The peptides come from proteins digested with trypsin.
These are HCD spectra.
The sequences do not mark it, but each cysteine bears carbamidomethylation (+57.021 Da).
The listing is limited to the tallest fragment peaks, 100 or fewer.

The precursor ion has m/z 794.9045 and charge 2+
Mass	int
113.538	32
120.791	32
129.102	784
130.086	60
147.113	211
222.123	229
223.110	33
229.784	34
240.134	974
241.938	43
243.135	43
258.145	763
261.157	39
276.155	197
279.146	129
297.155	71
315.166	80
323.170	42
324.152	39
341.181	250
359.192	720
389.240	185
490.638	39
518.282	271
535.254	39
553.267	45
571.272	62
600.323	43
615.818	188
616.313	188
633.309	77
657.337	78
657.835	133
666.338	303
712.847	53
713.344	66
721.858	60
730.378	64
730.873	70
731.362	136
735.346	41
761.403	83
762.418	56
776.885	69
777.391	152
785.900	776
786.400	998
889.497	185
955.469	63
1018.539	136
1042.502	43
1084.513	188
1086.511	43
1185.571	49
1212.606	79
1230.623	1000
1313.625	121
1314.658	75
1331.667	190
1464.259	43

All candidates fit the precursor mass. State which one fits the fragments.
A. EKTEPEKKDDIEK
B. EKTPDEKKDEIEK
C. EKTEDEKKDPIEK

Answer: B
b and y ions matched to peaks: 12 for A, 17 for B and 12 for C.

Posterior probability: 99%
Matched peaks:
129.102 → y(1)-H2O
130.086 → y(1)-NH3
147.113 → y(1)
240.134 → b(2)-H2O
243.135 → int EI
258.145 → b(2)
276.155 → y(2)
341.181 → b(3)-H2O
359.192 → b(3)
389.240 → y(3)
518.282 → y(4)
553.267 → b(5)-H2O
571.272 → b(5)
615.818 → y(10)²⁺
633.309 → y(5)
657.337 → b(11)²⁺
666.338 → y(11)²⁺
712.847 → b(12)-H2O²⁺
713.344 → b(12)-NH3²⁺
721.858 → b(12)²⁺
761.403 → y(6)
785.900 → precursor-H2O²⁺
786.400 → precursor-NH3²⁺
889.497 → y(7)
1018.539 → y(8)
1212.606 → y(10)-H2O
1230.623 → y(10)
1331.667 → y(11)